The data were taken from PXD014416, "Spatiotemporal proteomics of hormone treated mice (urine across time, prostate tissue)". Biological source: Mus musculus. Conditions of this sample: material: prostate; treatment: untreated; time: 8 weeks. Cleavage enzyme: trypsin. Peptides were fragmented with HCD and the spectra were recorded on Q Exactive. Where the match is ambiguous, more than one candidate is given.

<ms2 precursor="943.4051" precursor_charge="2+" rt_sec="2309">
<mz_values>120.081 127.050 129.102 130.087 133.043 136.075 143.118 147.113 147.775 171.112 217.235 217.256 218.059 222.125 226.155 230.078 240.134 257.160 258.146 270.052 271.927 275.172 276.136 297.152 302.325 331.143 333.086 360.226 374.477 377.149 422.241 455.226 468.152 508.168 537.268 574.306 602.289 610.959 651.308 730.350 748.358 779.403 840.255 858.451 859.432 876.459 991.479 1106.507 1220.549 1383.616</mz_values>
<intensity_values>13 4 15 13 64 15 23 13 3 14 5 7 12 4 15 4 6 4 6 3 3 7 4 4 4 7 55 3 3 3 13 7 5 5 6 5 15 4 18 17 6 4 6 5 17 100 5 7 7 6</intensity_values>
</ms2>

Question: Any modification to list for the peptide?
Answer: Yes, the following: carbamidomethylation on C3.

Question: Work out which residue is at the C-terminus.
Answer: It is lysine (K).

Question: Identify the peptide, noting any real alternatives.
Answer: GLC(cam)GDYNDDPKNDFQK, high, 99%

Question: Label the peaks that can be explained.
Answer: 120.08 (imm(F)), 129.10 (y1-H2O), 130.09 (y1-NH3), 133.04 (imm(C(cam))), 136.08 (imm(Y)), 143.12 (a2), 147.11 (y1), 171.11 (b2), 218.06 (internal C(cam)G), 226.16 (internal PK), 230.08 (internal ND), 257.16 (y2-H2O), 258.15 (y2-NH3), 275.17 (y2), 276.14 (internal FQ), 331.14 (b3), 333.09 (internal C(cam)GD), 422.24 (y3), 455.23 (internal DPKN), 508.17 (internal DYND), 537.27 (y4), 602.29 (internal PKNDF), 651.31 (y5), 730.35 (internal PKNDFQ), 779.40 (y6), 858.45 (y7-H2O), 859.43 (y7-NH3), 876.46 (y7), 991.48 (y8), 1106.51 (y9), 1220.55 (y10), 1383.62 (y11)

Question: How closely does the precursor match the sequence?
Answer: From the calculated m/z, 943.4047, an error of +0.4 ppm follows.